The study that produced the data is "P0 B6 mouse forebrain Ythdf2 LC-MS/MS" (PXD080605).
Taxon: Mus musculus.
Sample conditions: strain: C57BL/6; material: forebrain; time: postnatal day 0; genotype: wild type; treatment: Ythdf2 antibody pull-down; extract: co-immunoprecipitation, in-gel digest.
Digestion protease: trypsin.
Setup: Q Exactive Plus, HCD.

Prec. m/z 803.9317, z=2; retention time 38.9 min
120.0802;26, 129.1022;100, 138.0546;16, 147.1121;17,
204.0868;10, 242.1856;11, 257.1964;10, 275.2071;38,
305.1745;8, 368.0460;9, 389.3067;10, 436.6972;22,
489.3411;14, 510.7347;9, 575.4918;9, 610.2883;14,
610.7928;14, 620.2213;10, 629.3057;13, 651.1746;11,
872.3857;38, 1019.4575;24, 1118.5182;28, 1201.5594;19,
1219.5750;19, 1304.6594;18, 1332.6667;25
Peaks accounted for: imm F at 120.0802; y1-H2O at 129.1022; y1 at 147.1121; IK internal at 242.1856; y2-H2O at 257.1964; y2 at 275.2071; b7++ at 436.6972; y4 at 489.3411; b10++ at 610.2883; b10++ isotope at 610.7928; b5 at 629.3057; b7 at 872.3857; b8 at 1019.4575; b9 at 1118.5182; b10-H2O at 1201.5594; b10 at 1219.5750; a11 at 1304.6594; b11 at 1332.6667
First choice: RTNAE[Carbamidomethyl]NEFVTIKK
Est. probability: 35%
Could also be: [Carbamidomethyl]-RTNAENEFVTIKK 25%; other 40%
Same sequence; the site is what is uncertain.
Neutral mass: 1605.849 Da